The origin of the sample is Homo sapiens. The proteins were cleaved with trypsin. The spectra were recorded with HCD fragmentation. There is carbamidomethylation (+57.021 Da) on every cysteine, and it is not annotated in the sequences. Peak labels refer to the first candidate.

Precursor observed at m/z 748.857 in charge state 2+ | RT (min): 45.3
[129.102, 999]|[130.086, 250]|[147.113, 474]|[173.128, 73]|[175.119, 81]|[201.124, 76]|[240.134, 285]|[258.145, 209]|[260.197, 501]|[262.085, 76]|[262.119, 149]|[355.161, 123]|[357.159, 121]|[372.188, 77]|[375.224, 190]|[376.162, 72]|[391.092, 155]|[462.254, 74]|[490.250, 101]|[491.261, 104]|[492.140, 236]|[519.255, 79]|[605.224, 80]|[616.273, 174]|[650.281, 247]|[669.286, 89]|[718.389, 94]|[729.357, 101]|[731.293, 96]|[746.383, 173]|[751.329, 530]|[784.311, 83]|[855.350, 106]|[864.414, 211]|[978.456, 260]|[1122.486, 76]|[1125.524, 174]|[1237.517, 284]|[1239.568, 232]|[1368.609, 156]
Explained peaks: y1-H2O (129.10) | y6 (751.33) | y2 (260.20) | y1 (147.11) | b2-H2O (240.13) | b10 (1237.52) | y8 (978.46) | y1-NH3 (130.09) | y5 (650.28) | int TCDD (492.14) | y10 (1239.57) | y7 (864.41) | b2 (258.15) | y3 (375.22) | b5-NH3 (616.27) | y9 (1125.52) | b6 (746.38) | y11 (1368.61) | int CDD (391.09) | int NF (262.12) | b3-NH3 (355.16) | a4 (491.26) | b6-NH3 (729.36) | y4 (490.25) | a6 (718.39) | b4 (519.26) | b3 (372.19) | b9 (1122.49) | int TC (262.09) | int NFN (376.16)
Candidates:
  KENFNITCDDLK - 99%
PTMs: only the fixed ones
Monoisotopic mass: 1495.6977 Da
Explained intensity: 89%
Species: Homo sapiens
Observed mass: 1495.699 Da
Order not shown by the fragments: none